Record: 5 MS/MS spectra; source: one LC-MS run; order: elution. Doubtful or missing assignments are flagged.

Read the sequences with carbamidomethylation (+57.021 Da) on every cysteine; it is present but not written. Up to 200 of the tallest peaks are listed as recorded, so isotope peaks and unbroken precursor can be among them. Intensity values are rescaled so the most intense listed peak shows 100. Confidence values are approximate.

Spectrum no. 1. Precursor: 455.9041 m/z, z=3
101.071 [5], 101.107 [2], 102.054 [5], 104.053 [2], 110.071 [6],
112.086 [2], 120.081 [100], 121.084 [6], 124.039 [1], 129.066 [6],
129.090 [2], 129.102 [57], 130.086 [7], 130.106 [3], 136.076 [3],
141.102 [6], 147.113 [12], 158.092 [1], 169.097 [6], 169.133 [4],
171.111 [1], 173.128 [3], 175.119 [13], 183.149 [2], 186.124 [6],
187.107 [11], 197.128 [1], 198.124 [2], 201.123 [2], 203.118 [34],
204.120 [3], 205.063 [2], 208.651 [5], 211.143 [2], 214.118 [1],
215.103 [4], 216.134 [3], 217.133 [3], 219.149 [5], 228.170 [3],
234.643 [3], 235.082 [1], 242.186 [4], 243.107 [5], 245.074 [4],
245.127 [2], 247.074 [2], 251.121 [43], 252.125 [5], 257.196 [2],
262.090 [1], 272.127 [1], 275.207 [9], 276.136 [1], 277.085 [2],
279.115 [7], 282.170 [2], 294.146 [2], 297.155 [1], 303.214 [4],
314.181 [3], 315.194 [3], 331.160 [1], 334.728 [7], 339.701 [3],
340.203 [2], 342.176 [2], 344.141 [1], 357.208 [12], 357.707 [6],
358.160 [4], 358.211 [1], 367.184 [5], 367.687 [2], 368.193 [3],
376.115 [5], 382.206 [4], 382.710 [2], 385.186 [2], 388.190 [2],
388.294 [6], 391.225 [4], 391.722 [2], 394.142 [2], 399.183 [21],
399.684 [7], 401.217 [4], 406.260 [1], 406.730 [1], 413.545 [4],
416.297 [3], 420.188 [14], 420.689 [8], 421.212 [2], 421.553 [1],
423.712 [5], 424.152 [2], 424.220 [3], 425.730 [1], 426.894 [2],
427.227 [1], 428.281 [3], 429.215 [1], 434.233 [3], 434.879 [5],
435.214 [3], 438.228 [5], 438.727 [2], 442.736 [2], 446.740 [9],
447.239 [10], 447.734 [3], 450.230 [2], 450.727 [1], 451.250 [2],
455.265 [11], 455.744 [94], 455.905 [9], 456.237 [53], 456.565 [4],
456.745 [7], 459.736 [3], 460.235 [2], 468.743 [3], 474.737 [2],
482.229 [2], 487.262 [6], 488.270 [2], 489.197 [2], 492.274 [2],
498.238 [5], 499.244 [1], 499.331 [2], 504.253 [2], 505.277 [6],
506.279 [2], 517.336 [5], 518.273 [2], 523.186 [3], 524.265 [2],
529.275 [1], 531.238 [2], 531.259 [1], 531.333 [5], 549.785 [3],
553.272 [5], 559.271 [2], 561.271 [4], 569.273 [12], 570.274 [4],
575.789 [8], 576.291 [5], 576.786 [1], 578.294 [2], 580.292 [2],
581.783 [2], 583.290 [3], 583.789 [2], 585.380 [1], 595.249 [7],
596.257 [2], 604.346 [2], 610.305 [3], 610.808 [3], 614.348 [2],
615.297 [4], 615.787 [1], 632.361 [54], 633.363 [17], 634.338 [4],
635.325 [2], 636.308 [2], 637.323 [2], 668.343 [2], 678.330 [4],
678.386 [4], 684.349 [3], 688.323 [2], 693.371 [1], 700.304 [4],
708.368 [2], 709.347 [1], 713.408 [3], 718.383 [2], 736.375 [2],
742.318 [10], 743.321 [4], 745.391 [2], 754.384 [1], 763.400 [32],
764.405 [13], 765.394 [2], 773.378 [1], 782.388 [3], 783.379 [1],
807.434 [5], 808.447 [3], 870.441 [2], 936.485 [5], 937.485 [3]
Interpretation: no reliable match
A peptide near this m/z would explain some peaks: GANVAGFM(ox)K (2+), giving 129.066 = b2, 147.113 = y1, 243.107 = b3, 294.146 = y2, 342.176 = b4, 498.238 = y4, 569.273 = y5, 668.343 = y6, 782.388 = y7

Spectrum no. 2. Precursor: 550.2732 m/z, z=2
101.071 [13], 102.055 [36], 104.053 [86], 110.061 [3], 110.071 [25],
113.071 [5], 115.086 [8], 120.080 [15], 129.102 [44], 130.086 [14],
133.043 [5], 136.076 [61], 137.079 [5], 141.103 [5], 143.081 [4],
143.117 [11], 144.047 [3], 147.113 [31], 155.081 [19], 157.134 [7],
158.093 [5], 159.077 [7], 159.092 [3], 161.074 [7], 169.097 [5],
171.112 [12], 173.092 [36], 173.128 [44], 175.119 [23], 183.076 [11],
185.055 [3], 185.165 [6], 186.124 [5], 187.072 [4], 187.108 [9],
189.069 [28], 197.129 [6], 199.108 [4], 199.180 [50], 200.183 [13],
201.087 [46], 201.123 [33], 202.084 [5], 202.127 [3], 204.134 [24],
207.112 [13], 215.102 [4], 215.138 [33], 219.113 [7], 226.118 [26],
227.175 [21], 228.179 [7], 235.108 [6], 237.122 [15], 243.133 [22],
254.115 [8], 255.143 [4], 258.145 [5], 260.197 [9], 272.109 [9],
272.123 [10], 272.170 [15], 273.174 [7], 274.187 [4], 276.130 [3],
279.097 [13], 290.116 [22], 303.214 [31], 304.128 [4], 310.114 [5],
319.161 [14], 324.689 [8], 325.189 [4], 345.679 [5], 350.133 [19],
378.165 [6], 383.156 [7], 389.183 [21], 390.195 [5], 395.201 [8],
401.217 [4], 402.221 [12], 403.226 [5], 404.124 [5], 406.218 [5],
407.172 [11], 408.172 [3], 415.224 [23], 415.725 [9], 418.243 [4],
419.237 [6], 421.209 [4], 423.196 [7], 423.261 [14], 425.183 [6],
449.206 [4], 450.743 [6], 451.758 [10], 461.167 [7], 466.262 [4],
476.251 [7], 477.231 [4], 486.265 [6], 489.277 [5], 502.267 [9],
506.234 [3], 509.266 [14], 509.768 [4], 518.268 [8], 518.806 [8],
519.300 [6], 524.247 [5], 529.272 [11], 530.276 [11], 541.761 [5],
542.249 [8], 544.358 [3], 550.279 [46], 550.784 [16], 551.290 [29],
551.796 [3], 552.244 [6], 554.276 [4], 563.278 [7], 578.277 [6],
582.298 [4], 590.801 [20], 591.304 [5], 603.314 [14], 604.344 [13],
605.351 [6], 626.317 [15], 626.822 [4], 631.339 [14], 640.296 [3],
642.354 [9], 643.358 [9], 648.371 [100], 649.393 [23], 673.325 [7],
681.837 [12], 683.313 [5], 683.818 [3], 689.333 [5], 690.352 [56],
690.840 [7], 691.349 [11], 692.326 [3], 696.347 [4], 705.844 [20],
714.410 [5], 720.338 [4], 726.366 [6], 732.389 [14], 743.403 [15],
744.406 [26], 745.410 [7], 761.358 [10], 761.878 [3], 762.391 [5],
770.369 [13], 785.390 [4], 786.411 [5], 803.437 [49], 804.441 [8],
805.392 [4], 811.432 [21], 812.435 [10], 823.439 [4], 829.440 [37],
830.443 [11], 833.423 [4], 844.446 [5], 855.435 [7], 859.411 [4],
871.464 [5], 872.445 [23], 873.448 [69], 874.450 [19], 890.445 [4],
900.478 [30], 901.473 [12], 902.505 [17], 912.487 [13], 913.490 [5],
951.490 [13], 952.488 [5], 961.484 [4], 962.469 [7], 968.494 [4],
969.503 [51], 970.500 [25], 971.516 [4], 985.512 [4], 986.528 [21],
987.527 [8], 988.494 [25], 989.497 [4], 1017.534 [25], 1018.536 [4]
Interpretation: unassigned
A peptide near this m/z would explain some peaks: EAAEAYDVLSNADKR (3+), giving 175.119 = y1, 201.087 = b2, 272.123 = b3, 303.214 = y2, 418.243 = y3, 489.277 = y4, 690.352 = y6, 803.437 = y7, 902.505 = y8, 1017.534 = y9

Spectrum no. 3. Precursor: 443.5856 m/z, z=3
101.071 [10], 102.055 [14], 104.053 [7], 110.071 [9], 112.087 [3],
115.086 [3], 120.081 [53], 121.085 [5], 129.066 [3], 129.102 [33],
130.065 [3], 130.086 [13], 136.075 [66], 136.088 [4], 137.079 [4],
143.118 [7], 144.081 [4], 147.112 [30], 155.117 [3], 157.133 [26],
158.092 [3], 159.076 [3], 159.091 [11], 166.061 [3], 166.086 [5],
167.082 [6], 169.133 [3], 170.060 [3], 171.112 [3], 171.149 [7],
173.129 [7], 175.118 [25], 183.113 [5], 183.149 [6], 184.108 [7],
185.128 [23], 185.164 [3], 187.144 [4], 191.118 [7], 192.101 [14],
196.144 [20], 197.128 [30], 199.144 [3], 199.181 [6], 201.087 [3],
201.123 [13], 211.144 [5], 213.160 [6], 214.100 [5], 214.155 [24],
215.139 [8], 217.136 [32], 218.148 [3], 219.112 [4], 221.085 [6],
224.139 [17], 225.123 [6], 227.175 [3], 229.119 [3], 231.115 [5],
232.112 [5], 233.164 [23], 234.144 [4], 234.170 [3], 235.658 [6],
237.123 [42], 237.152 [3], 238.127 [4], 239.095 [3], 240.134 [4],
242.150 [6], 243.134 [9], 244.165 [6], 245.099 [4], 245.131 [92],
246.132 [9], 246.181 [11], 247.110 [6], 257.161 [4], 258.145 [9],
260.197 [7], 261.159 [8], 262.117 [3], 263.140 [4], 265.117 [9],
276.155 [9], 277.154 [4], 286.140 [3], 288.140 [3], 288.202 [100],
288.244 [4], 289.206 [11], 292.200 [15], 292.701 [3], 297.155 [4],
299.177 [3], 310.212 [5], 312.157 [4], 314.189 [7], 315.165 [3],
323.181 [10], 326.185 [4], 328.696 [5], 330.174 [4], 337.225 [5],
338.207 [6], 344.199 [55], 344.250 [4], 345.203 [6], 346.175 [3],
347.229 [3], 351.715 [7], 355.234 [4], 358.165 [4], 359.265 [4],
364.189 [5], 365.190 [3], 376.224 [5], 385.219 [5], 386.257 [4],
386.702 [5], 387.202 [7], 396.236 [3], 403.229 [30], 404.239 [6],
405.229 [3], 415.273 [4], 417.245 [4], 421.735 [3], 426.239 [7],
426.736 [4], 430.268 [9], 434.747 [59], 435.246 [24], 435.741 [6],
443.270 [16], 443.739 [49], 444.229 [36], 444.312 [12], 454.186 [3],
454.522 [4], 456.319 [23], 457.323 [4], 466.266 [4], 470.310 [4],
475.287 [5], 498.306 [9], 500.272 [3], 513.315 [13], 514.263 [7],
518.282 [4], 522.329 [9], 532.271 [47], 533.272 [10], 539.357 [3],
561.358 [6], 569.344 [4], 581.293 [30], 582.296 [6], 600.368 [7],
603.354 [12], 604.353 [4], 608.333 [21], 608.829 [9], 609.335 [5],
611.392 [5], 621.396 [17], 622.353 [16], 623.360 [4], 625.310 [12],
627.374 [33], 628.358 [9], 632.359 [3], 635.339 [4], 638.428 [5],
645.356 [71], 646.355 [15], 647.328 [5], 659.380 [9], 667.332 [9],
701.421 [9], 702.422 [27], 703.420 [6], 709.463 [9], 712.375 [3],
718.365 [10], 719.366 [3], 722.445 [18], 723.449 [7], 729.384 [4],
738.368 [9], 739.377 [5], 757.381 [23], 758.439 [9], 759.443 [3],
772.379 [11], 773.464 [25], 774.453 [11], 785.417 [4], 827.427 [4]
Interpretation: IDRLIAEEIEK
Reliability: probable, 90%
Formula: C58H101N15O20; Theoretical neutral mass: 1327.7347 Da; Residues whose order the peaks leave open: E8-I9
Peak annotations: 102.055 = imm(E), 112.087 = imm(R-NH3), 129.102 = y1-H2O, 130.086 = y1-NH3, 147.112 = y1, 184.108 = b3-H2O²⁺, 201.123 = a2, 229.119 = b2, 258.145 = y2-H2O, 276.155 = y2, 315.165 = y5-H2O²⁺, 385.219 = b3, 470.310 = a4, 498.306 = b4, 500.272 = y4-H2O, 518.282 = y4, 608.333 = y10²⁺, 608.829 = y10²⁺ M+1, 609.335 = y10²⁺ M+2, 611.392 = b5, 647.328 = y5, 718.365 = y6, 719.366 = y6 M+1
Likely interfering peptide: YTVYIVK (2+), giving 246.181 = y2, 265.117 = b2, 359.265 = y3, 364.189 = b3, 522.329 = y4, 621.396 = y5, 722.445 = y6

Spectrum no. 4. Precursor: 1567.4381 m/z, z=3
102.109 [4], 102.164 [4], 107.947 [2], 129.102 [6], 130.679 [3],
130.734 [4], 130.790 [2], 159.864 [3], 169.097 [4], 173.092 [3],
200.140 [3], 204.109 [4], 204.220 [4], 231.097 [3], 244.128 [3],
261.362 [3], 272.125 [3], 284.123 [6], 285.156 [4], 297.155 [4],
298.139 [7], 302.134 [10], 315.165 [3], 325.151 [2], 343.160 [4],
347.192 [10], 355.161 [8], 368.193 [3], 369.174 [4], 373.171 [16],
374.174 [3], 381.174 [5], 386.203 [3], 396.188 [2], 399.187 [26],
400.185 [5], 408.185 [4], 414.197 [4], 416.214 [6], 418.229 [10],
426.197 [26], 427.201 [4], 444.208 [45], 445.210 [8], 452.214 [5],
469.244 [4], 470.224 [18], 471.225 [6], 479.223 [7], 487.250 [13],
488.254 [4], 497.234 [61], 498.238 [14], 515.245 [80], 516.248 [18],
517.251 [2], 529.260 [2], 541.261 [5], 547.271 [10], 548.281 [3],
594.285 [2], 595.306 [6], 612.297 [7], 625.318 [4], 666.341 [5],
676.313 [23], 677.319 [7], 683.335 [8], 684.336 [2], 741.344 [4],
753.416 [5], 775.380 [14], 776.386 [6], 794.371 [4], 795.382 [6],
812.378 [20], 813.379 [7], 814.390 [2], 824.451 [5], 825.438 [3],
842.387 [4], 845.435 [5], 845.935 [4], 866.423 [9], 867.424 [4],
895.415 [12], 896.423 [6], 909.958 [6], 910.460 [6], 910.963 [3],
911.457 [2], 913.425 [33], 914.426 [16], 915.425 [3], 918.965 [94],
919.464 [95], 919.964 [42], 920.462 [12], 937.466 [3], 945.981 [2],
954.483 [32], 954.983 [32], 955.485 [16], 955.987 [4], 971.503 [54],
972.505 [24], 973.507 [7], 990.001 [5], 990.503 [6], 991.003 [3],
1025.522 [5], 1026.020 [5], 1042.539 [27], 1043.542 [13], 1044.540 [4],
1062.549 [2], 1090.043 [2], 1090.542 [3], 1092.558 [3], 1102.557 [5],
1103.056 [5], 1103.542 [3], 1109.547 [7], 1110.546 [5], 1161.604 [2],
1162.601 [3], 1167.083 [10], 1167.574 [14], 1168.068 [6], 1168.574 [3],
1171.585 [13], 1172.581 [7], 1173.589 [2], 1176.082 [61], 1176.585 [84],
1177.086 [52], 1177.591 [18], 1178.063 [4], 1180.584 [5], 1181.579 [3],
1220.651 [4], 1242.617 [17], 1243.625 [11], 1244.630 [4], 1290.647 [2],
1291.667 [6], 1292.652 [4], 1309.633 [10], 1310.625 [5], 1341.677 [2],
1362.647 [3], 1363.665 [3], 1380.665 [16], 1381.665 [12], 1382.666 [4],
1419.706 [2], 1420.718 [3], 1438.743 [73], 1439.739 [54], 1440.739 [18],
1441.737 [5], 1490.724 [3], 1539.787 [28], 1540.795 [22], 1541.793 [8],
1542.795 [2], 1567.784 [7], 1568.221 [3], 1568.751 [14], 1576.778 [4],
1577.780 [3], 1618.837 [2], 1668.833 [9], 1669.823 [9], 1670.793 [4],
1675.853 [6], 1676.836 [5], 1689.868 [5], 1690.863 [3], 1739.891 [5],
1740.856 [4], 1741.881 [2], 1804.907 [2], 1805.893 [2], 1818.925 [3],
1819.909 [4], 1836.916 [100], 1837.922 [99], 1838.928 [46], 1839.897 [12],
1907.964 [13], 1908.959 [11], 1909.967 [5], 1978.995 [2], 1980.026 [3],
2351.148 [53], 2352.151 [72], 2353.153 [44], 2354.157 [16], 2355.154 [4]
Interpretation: unidentified

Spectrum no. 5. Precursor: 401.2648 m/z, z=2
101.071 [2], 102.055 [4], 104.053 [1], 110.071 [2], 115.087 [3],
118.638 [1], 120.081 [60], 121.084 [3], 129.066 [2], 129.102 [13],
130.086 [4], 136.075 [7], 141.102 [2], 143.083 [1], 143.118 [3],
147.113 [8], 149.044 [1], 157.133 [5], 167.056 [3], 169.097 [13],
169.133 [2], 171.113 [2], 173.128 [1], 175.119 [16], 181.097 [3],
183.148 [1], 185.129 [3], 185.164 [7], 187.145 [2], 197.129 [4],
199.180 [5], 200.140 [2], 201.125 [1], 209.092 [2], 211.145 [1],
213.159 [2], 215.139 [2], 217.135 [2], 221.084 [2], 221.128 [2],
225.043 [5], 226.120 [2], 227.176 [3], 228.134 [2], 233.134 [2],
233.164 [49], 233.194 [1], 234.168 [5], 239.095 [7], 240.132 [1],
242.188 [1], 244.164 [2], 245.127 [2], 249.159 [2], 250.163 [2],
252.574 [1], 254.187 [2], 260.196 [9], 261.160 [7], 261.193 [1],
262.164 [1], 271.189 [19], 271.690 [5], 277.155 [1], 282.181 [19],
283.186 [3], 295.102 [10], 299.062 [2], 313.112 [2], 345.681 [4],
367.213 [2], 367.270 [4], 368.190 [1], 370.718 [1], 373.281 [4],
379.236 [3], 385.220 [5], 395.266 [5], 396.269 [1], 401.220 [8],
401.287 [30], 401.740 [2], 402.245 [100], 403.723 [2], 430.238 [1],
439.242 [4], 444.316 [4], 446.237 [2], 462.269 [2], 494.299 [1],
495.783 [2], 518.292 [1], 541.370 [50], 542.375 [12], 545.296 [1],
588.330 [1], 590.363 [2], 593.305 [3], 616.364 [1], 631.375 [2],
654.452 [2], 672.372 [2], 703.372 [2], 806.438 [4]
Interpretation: FLPAILK
Reliability: probable, 95%
Formula: C41H68N8O8; Theoretical neutral mass: 800.5160 Da; Residues whose order the peaks leave open: none
Peak annotations: 120.081 = imm(F), 121.084 = imm(F) M+1, 129.102 = y1-H2O, 130.086 = y1-NH3, 141.102 = internal PA-CO, 147.113 = y1, 157.133 = internal AI-CO, 169.097 = internal PA, 183.148 = internal LP-CO, 185.129 = internal AI, 199.180 = internal IL-CO, 211.145 = internal LP, 227.176 = internal IL, 233.164 = a2, 234.168 = a2 M+1, 242.188 = y2-H2O, 260.196 = y2, 261.160 = b2, 262.164 = b2 M+1, 271.189 = y5²⁺, 271.690 = y5²⁺ M+1, 282.181 = internal LPA, 283.186 = internal LPA M+1, 373.281 = y3, 395.266 = internal LPAI, 396.269 = internal LPAI M+1, 444.316 = y4, 541.370 = y5, 542.375 = y5 M+1, 654.452 = y6

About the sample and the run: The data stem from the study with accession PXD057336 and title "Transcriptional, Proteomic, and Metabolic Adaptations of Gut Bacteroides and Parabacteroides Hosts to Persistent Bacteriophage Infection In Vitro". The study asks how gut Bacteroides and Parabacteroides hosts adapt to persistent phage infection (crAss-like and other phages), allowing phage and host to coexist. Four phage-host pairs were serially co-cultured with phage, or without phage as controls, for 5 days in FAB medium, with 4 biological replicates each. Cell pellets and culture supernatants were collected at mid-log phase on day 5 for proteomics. The proteins had been digested by trypsin. Data were collected with HCD fragmentation on Orbitrap Exploris 480.